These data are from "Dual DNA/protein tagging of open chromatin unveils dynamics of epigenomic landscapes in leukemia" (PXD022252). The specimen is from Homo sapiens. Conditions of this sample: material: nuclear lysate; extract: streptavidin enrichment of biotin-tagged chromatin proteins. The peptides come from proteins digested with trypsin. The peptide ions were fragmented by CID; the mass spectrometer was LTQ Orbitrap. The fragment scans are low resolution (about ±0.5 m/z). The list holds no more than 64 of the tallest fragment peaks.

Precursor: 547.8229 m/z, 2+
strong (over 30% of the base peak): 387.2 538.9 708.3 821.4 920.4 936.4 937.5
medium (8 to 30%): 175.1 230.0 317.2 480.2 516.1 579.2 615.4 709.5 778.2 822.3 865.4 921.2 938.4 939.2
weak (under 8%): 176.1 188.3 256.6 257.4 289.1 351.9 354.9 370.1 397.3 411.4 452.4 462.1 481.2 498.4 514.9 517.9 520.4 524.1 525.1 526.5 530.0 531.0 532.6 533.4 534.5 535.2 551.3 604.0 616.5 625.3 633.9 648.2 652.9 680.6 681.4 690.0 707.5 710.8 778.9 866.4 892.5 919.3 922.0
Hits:
- [+229.1629]-SYVEIVR - very strong, 99%
Mods: a TMT 6/10/11-plex tag on the N-terminus
Chemical formula: C47[13C]4H84N11[15N]O14
Precursor error: -2.0 ppm
Intensity explained: 58%
Bonds covered: 6 of 6
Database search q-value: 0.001
From protein: Sorting nexin-33 (SNX33, Q8WV41)
Position in protein: 54-60
Organism: Homo sapiens
Measured neutral mass: 1093.631 Da
Order not fixed by the main ion series: none
Peaks accounted for: 175.1 y1 | 289.1 a1 | 317.2 b1 | 370.1 y3-NH3 | 387.2 y3 | 462.1 b2-H2O | 480.2 b2 | 516.1 y4 | 538.9 precursor-H2O^2 | 551.3 a3 | 579.2 b3 | 615.4 y5 | 616.5 y5 13C | 708.3 b4 | 709.5 b4 13C | 778.2 y6 | 821.4 b5 | 822.3 b5 13C | 920.4 b6